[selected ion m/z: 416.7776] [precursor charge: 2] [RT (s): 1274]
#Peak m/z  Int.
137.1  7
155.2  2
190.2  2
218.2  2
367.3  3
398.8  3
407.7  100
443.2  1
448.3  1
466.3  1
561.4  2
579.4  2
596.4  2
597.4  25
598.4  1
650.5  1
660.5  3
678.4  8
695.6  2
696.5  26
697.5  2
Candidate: K(+8.01)VTELVK(+8.01) (confidence 99%)
Modified residues: a heavy SILAC label on K1 and a heavy SILAC label on K7
Molecular formula: C25[13C]12H69N5[15N]4O11
Calculated mass: 831.5401 Da
Share of listed intensity explained: 89%
Backbone bonds with an ion: 4 of 6
Precursor neutral mass: 831.541 Da
Assigned peaks: 137.1 y1-H2O | 155.2 y1 | 218.2 b2-H2O | 367.3 y3 | 407.7 prec-H2O 2+ | 448.3 b4-H2O | 466.3 b4 | 561.4 b5-H2O | 597.4 y5 | 598.4 y5 M+1 | 660.5 b6-H2O | 696.5 y6 | 697.5 y6 M+1

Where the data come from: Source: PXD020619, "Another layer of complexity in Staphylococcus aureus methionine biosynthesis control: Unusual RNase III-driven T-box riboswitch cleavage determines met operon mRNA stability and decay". organism=Staphylococcus aureus subsp. aureus str. Newman. Enzymatic digestion was performed using trypsin. Acquired with CID fragmentation. Low-resolution MS/MS; allow 0.5 m/z on fragment masses.